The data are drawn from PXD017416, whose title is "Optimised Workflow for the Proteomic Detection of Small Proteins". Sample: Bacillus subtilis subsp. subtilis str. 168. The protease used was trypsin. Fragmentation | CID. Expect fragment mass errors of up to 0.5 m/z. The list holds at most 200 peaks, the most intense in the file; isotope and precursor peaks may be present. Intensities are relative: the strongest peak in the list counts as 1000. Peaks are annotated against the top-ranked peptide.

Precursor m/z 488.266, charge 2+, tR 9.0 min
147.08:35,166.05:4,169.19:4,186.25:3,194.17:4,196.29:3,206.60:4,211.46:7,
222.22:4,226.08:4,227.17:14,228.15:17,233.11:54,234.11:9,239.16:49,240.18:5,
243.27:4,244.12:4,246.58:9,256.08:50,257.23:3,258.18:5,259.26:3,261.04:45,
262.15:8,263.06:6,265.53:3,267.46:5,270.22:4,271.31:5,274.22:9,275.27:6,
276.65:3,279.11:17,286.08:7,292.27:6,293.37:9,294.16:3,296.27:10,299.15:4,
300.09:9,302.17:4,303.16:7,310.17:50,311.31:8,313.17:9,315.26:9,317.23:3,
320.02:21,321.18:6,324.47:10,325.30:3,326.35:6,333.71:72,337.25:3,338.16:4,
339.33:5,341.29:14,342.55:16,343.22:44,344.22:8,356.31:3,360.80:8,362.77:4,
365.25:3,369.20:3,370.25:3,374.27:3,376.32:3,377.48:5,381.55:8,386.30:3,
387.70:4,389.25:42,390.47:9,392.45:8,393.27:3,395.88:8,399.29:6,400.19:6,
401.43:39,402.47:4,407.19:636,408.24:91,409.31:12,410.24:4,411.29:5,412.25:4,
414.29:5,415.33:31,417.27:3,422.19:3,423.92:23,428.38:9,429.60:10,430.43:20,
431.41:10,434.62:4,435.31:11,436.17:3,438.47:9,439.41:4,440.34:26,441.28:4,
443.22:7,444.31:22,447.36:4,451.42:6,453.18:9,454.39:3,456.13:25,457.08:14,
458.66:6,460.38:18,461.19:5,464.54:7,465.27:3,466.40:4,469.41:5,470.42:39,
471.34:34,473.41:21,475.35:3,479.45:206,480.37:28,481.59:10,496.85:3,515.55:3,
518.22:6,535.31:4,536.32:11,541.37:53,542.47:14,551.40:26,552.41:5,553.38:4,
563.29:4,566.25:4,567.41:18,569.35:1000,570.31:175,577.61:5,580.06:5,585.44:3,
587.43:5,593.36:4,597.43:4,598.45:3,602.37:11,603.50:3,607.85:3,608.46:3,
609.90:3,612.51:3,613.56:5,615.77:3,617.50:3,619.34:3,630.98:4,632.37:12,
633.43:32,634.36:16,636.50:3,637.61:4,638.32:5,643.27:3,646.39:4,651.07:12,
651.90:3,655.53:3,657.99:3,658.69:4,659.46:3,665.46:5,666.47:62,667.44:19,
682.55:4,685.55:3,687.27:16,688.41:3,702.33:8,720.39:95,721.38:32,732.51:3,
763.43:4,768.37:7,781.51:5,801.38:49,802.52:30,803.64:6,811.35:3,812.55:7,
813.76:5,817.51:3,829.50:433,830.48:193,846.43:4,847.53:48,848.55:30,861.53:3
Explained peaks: 147.08 (y1), 310.17 (y2), 407.19 (y3), 633.43 (y5), 720.39 (y6), 256.08 (b2), 343.22 (b3), 440.34 (b4), 569.35 (b5), 666.47 (b6), 829.50 (b7), 389.25 (y3-H2O), 239.16 (b2-NH3), 551.40 (b5-H2O), 541.37 (a5), 479.45 (p-H2O++), 408.24 (y3 iso1), 441.28 (b4 iso1), 552.41 (b5-H2O iso1), 570.31 (b5 iso1), 634.36 (y5 iso1), 667.44 (b6 iso1), 721.38 (y6 iso1), 830.48 (b7 iso1)
Call: VRSPEPYK [99%]
Mods: none
Chemical formula: C44H70N12O13
Calculated mass: 974.5185 Da
Explained intensity: 69%
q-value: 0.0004
Source protein: Large ribosomal subunit protein uL6 (rplF, P46898)
Observed mass: 974.517 Da
Stretches of unproven order: V1-R2